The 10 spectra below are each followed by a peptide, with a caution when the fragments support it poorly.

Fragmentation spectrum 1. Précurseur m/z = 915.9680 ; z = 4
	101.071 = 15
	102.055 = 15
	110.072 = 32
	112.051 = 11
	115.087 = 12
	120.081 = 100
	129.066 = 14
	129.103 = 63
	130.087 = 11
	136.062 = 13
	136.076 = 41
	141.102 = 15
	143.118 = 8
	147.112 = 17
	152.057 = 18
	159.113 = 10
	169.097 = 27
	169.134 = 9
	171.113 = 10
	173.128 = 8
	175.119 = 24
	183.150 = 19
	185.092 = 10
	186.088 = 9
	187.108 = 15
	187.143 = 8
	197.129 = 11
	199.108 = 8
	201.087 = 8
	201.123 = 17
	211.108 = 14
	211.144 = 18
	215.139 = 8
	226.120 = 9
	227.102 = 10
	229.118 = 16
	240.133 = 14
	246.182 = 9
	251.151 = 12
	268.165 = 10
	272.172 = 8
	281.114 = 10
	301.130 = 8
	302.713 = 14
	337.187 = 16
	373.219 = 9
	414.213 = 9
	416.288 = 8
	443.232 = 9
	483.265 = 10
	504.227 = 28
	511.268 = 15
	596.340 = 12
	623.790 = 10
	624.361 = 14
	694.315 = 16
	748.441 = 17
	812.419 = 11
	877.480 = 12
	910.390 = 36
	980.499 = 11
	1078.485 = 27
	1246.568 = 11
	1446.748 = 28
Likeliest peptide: KGS[Phospho]EVITDPAVSVVEPIYHLPEETIEGQFGLVK (90%)
PTMs: phosphorylation on S3; Protein match: WD repeat containing protein 48 (NCU01569, Q1K4X0); Observed mass: 3659.843 Da
Interpreted peaks: 147.11 -> y1; 246.18 -> y2; 416.29 -> y4; 748.44 -> y7; 877.48 -> y8; 1446.75 -> y13; 694.32 -> b6; 910.39 -> b8; 504.23 -> b9++; 1078.49 -> b10; 129.10 -> y1-H2O; 130.09 -> y1-NH3; 169.10 -> b2-NH3; 596.34 -> b6-H3PO4; 812.42 -> b8-H3PO4; 980.50 -> b10-H3PO4; 1246.57 -> b12-H2O; 623.79 -> b12-H2O++; 143.12 -> int(AV-CO); 159.11 -> int(VS-CO); 171.11 -> int(AV); 183.15 -> int(PI-CO); 186.09 -> int(GQ); 187.11 -> int(VS); 187.14 -> int(IT-CO); 197.13 -> int(IT-H2O); 199.11 -> int(EP-CO); 201.12 -> int(EV-CO); 211.11 -> int(EV-H2O); 211.14 -> int(PI); 215.14 -> int(IT); 227.10 -> int(EP); 229.12 -> int(EV); 251.15 -> int(HL); 268.17 -> int(PAV); 301.13 -> int(YH); 414.21 -> int(IYH); 511.27 -> int(PIYH); 101.07 -> imm. Q; 102.06 -> imm. E; 110.07 -> imm. H; 120.08 -> imm. F; 136.08 -> imm. Y

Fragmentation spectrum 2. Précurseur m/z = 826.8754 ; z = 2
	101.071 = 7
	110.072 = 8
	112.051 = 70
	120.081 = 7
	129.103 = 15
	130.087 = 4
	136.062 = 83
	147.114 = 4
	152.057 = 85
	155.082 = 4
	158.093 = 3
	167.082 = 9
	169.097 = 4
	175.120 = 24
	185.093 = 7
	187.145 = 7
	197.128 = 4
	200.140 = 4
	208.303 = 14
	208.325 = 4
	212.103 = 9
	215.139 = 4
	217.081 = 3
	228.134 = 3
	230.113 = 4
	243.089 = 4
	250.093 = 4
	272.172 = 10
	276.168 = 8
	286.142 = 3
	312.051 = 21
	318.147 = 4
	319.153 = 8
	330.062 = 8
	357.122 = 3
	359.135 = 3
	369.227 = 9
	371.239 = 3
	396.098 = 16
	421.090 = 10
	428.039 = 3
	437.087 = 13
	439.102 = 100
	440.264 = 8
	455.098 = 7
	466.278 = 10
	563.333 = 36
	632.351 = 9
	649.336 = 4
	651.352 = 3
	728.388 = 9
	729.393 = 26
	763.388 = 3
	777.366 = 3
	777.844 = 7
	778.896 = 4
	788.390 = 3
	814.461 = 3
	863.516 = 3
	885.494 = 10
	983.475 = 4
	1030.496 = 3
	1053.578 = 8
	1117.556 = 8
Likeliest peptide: ITT[Phospho]QQASIS[Phospho]PPPPR (45%) or ITTQQAS[Phospho]IS[Phospho]PPPPR (35%) or IT[Phospho]TQQASIS[Phospho]PPPPR (10%) or ITT[Phospho]QQAS[Phospho]ISPPPPR (5%)
Protein match: Uncharacterized protein (NCU02101, Q7SDN2); Observed mass: 1651.736 Da
Interpreted peaks (best match): 175.12 -> y1; 272.17 -> y2; 369.23 -> y3; 466.28 -> y4; 563.33 -> y5; 215.14 -> b2; 158.09 -> y1-NH3; 632.35 -> y6-H3PO4; 983.48 -> y9-H2O; 197.13 -> b2-H2O; 187.15 -> a2; 101.07 -> imm. Q

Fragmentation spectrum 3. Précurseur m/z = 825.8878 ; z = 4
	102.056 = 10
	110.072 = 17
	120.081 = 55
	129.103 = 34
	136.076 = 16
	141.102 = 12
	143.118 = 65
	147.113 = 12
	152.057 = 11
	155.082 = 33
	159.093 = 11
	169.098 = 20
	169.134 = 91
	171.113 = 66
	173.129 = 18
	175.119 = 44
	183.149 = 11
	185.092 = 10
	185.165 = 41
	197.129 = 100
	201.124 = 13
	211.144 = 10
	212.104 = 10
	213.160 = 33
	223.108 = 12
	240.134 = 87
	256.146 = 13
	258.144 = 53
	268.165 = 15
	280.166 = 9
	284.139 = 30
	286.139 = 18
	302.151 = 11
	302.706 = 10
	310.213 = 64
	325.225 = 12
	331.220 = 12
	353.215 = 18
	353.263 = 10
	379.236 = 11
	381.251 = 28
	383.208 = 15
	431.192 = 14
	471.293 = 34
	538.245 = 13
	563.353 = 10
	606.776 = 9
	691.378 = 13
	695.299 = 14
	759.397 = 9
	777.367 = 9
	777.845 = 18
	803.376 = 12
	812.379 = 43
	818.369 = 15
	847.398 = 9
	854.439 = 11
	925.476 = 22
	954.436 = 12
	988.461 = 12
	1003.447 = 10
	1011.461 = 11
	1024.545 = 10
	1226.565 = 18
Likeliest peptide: AVSLPVLAPGFENGGTS[Phospho]PNSLHGSNEGNGERR (75%) or AVSLPVLAPGFENGGT[Phospho]SPNSLHGSNEGNGERR (15%)
Protein match: Differentiation regulator (NCU06459, Q7RYW0); Observed mass: 3299.522 Da
Interpreted peaks (best match): 175.12 -> y1; 331.22 -> y2; 538.25 -> y10++; 606.78 -> y11++; 812.38 -> y15++; 171.11 -> b2; 258.14 -> b3; 803.38 -> y15-H2O++; 954.44 -> y19-H3PO4++; 1011.46 -> y20-H3PO4++; 1226.57 -> y24-H3PO4++; 240.13 -> b3-H2O; 353.22 -> b4-H2O; 143.12 -> a2; 302.15 -> int(PGF); 310.21 -> int(LPV); 381.25 -> int(PVLA); 431.19 -> int(PGFE); 102.06 -> imm. E; 110.07 -> imm. H; 120.08 -> imm. F

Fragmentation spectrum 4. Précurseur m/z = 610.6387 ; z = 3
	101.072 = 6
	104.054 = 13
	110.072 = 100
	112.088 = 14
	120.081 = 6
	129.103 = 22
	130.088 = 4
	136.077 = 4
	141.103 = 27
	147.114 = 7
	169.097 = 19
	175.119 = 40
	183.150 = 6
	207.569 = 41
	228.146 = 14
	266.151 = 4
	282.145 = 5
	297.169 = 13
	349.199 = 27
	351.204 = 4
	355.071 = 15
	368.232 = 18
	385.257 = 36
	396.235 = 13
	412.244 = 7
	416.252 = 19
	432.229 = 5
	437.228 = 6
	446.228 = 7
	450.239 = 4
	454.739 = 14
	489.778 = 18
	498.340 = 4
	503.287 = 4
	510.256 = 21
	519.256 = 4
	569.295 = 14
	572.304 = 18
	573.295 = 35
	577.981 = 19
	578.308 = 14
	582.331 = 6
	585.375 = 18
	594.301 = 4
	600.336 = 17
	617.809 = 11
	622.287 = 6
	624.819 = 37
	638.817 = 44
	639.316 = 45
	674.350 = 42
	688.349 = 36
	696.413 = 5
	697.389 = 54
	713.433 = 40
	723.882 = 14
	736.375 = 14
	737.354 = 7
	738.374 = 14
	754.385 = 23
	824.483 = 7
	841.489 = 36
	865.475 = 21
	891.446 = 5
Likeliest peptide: RAS[Phospho]VSSPSHQQSIPLR (45%) or RASVSS[Phospho]PSHQQSIPLR (25%) or RASVS[Phospho]SPSHQQSIPLR (15%) or RASVSSPS[Phospho]HQQSIPLR (10%)
Protein match: Calcium-channel protein CCH1 (smco-1, Q7SCM1); Observed mass: 1828.894 Da
Interpreted peaks (best match): 175.12 -> y1; 385.26 -> y3; 498.34 -> y4; 585.38 -> y5; 713.43 -> y6; 841.49 -> y7; 489.78 -> y8++; 228.15 -> b2; 368.23 -> y3-NH3; 412.24 -> y7-H2O++; 297.17 -> b3-H3PO4; 396.24 -> b4-H3PO4; 754.39 -> b8-H3PO4; 891.45 -> b9-H3PO4; 446.23 -> b9-H3PO4++; 510.26 -> b10-H3PO4++; 577.98 -> prec-H3PO4+++; 101.07 -> imm. Q; 110.07 -> imm. H; 112.09 -> imm. R-NH3

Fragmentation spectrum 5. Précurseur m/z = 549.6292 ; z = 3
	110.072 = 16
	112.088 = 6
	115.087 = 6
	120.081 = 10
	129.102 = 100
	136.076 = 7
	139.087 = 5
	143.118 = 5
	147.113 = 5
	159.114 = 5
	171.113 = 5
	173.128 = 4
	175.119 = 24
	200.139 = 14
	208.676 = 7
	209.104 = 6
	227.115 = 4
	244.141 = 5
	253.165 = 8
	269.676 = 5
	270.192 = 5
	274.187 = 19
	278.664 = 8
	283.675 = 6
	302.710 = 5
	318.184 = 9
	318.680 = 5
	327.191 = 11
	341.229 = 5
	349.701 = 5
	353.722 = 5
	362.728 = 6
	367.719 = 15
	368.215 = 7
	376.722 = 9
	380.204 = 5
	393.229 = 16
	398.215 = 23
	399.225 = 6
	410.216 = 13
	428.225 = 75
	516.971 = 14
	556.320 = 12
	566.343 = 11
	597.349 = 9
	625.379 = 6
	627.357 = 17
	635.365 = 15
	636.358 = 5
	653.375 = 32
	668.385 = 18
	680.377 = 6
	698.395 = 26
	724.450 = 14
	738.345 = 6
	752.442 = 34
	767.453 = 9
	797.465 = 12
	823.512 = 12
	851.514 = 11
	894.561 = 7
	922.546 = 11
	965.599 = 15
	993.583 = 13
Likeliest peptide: IRAPQSVVAAKPSS[Phospho]R (75%) or IRAPQSVVAAKPS[Phospho]SR (20%)
Protein match: Dock180 protein (NCU09492, V5IQD4); Observed mass: 1645.866 Da
Interpreted peaks (best match): 175.12 -> y1; 270.19 -> b2; 341.23 -> b3; 566.34 -> b5; 283.68 -> b5++; 653.38 -> b6; 327.19 -> b6++; 752.44 -> b7; 376.72 -> b7++; 851.51 -> b8; 922.55 -> b9; 993.58 -> b10; 244.14 -> y2-H3PO4; 428.23 -> y4-H3PO4; 556.32 -> y5-H3PO4; 278.66 -> y5-H3PO4++; 627.36 -> y6-H3PO4; 698.40 -> y7-H3PO4; 349.70 -> y7-H3PO4++; 797.47 -> y8-H3PO4; 253.17 -> b2-NH3; 635.37 -> b6-H2O; 318.18 -> b6-H2O++; 318.68 -> b6-NH3++; 367.72 -> b7-H2O++; 368.22 -> b7-NH3++; 625.38 -> a6; 724.45 -> a7; 823.51 -> a8; 516.97 -> prec-H3PO4+++; 143.12 -> int(VA-CO); 171.11 -> int(VA); 200.14 -> int(AK); 112.09 -> imm. R-NH3

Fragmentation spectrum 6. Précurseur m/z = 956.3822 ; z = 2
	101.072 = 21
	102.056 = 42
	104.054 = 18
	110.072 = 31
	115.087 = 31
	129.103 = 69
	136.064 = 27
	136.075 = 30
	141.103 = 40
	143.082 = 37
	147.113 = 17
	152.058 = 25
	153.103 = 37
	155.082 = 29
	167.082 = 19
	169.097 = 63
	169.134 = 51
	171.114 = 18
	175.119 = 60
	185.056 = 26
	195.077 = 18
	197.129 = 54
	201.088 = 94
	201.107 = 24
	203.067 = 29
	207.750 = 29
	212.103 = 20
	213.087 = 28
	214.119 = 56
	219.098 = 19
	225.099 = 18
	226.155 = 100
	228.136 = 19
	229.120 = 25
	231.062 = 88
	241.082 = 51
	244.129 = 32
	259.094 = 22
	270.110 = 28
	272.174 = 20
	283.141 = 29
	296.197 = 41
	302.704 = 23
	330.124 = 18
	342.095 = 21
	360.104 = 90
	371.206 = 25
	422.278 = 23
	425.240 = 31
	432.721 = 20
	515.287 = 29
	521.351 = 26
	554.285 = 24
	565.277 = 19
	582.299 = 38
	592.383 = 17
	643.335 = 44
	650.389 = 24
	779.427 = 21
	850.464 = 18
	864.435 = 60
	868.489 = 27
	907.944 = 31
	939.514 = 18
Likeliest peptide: DDEMT[Phospho]DADAPKPVVEEA (90%)
PTMs: phosphorylation on T5; Protein match: Heat shock protein hsp88 (hsp88, O74225); Observed mass: 1910.750 Da
Interpreted peaks: 219.10 -> y2; 643.34 -> y6; 868.49 -> y8; 939.51 -> y9; 231.06 -> b2; 360.10 -> b3; 201.09 -> y2-H2O; 330.12 -> y3-H2O; 850.46 -> y8-H2O; 554.29 -> y11-H2O++; 342.10 -> b3-H2O; 203.07 -> a2; 296.20 -> int(PVV); 422.28 -> int(PKPV); 425.24 -> int(PVVE); 650.39 -> int(PKPVVE); 102.06 -> imm. E; 104.05 -> imm. M

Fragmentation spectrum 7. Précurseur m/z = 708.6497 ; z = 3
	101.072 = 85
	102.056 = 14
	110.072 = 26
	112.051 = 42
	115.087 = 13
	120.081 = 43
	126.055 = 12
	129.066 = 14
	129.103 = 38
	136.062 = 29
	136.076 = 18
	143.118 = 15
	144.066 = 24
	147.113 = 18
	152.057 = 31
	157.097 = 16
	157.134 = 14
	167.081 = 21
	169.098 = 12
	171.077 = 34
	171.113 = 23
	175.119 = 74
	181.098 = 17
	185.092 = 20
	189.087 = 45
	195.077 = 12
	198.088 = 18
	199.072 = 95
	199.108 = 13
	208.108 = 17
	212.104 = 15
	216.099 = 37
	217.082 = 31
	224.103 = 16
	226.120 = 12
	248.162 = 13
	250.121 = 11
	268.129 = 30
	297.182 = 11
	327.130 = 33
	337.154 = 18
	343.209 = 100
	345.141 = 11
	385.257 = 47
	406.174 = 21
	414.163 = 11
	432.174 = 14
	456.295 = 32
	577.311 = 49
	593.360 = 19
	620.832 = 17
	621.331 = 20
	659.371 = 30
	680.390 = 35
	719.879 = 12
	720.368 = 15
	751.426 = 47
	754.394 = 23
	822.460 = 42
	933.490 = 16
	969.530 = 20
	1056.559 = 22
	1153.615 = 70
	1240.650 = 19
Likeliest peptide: DTQSSS[Phospho]PTSPSFAASHLPAR (95%)
PTMs: phosphorylation on S6; Protein match: AMP deaminase (NCU02979, F5HH09); Observed mass: 2122.927 Da
Interpreted peaks: 175.12 -> y1; 343.21 -> y3; 456.30 -> y4; 593.36 -> y5; 297.18 -> y5++; 680.39 -> y6; 751.43 -> y7; 822.46 -> y8; 969.53 -> y9; 1056.56 -> y10; 1153.62 -> y11; 577.31 -> y11++; 1240.65 -> y12; 620.83 -> y12++; 719.88 -> y14++; 217.08 -> b2; 345.14 -> b3; 432.17 -> b4; 754.39 -> y15-H3PO4++; 199.07 -> b2-H2O; 327.13 -> b3-H2O; 414.16 -> b4-H2O; 189.09 -> a2; 157.10 -> int(SP-CO); 167.08 -> int(SP-H2O); 169.10 -> int(PA); 171.11 -> int(PT-CO); 181.10 -> int(PT-H2O); 185.09 -> int(SP); 198.09 -> int(QS-H2O); 199.11 -> int(PT); 216.10 -> int(QS); 101.07 -> imm. Q; 110.07 -> imm. H; 120.08 -> imm. F; 621.33 -> y12++ isotope

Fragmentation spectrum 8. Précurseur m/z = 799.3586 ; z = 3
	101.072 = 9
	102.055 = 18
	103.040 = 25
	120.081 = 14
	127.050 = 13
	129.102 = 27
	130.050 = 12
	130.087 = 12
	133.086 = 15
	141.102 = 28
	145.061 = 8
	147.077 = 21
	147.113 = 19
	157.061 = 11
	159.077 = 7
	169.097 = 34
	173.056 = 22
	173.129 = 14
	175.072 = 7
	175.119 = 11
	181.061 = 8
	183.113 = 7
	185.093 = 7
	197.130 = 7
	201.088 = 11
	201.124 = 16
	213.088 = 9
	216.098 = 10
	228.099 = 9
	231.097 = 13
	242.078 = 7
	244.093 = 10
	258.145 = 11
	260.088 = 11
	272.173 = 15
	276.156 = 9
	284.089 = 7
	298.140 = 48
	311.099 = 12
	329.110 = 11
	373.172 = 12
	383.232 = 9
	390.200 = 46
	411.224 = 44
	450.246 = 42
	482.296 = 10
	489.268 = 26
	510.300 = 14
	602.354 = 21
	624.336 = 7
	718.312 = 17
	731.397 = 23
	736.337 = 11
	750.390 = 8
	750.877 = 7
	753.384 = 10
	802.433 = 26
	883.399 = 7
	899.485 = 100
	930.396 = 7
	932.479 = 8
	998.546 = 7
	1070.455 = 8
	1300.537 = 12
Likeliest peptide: GDSSAGSRPDS[Phospho]ATEVPAELVNEK (85%) or GDSSAGSRPDSAT[Phospho]EVPAELVNEK (15%)
PTMs: phosphorylation on S11; Protein match: Purine transporter (NCU01882, V5IRE8); Observed mass: 2395.054 Da
Interpreted peaks (best match): 147.11 -> y1; 276.16 -> y2; 390.20 -> y3; 489.27 -> y4; 602.35 -> y5; 731.40 -> y6; 802.43 -> y7; 899.49 -> y8; 450.25 -> y8++; 998.55 -> y9; 173.06 -> b2; 260.09 -> b3; 718.31 -> b8; 930.40 -> b10; 129.10 -> y1-H2O; 130.09 -> y1-NH3; 258.15 -> y2-H2O; 373.17 -> y3-NH3; 242.08 -> b3-H2O; 329.11 -> b4-H2O; 1070.46 -> b12-H3PO4; 1300.54 -> b14-H3PO4; 145.06 -> a2; 141.10 -> int(PA-CO); 147.08 -> int(SS-CO); 157.06 -> int(SS-H2O); 159.08 -> int(SA); 169.10 -> int(PA); 175.07 -> int(SS); 185.09 -> int(PD-CO); 197.13 -> int(VP); 201.09 -> int(AE); 213.09 -> int(PD); 216.10 -> int(SAG); 231.10 -> int(TE); 244.09 -> int(NE); 298.14 -> int(PAE); 411.22 -> int(PAEL); 624.34 -> int(PAELVN); 102.06 -> imm. E

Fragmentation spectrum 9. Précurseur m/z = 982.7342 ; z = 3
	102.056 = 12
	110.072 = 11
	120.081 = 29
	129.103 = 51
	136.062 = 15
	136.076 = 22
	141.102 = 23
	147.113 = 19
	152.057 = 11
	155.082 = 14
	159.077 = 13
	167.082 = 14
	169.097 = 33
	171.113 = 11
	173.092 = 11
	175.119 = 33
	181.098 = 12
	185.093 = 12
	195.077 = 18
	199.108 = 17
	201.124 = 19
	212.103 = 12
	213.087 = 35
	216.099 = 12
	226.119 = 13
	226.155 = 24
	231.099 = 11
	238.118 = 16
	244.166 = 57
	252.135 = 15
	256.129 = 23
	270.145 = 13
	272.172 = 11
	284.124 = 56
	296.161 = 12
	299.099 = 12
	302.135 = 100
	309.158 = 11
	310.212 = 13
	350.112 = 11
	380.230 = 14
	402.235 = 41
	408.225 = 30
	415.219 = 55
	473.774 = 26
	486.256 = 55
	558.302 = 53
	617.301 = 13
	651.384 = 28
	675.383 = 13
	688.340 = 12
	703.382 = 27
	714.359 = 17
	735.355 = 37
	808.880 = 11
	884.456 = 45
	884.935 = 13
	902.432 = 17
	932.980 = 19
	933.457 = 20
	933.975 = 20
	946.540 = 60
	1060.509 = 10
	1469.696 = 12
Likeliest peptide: DGSGEDTAS[Phospho]IDSDFPPTHSDFSQAPSAK (15%) or DGSGEDT[Phospho]ASIDSDFPPTHSDFSQAPSAK (15%) or DGS[Phospho]GEDTASIDSDFPPTHSDFSQAPSAK (15%) or DGSGEDTASIDS[Phospho]DFPPTHSDFSQAPSAK (10%) or something unlisted (45%)
Observed mass: 2945.181 Da
Interpreted peaks (best match): 147.11 -> y1; 402.24 -> y4; 1469.70 -> y14; 735.36 -> y14++; 129.10 -> y1-H2O; 201.12 -> y2-NH3; 299.10 -> b4-H2O; 102.06 -> imm. E; 110.07 -> imm. H; 120.08 -> imm. F

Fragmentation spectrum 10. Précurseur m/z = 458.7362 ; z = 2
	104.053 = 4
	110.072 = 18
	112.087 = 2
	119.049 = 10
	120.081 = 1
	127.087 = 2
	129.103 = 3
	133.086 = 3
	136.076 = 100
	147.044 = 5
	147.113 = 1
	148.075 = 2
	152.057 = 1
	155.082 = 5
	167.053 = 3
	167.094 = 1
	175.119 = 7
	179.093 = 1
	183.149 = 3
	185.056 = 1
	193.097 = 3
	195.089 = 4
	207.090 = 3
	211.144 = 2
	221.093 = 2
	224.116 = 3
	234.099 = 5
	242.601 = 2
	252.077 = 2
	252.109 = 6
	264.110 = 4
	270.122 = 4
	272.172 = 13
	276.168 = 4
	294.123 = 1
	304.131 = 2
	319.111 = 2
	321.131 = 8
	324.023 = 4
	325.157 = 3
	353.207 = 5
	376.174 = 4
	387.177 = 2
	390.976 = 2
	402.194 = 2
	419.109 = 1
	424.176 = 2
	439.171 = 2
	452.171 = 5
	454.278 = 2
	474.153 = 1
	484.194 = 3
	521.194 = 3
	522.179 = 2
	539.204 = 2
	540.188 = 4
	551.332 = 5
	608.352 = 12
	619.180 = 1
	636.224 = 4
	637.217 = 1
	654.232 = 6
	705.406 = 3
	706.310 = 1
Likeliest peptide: LPGPLS[Phospho]PR (99%)
PTMs: phosphorylation on S6; Protein match: Autophagy-related protein 29 (NCU02024, Q7SF40); Observed mass: 915.458 Da
Interpreted peaks: 175.12 -> y1; 272.17 -> y2; 439.17 -> y3; 325.16 -> y5++; 402.19 -> y7++; 211.14 -> b2; 454.28 -> y4-H3PO4; 551.33 -> y5-H3PO4; 276.17 -> y5-H3PO4++; 608.35 -> y6-H3PO4; 705.41 -> y7-H3PO4; 353.21 -> y7-H3PO4++; 183.15 -> a2; 112.09 -> imm. R-NH3

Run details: The sample originates from Neurospora crassa. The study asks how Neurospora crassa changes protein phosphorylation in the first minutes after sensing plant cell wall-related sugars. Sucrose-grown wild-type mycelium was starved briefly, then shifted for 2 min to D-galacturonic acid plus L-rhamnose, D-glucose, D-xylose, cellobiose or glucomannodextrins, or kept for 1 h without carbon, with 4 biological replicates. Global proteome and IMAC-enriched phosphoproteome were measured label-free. Mycelia lysed, reduced, alkylated, trypsin digested, C18 desalted; 200 µg peptides enriched for phosphopeptides by Fe3+-NTA IMAC; label-free LC-MS/MS on Q Exactive (HF) for global and phospho-proteome. Enzyme used for proteolysis: trypsin.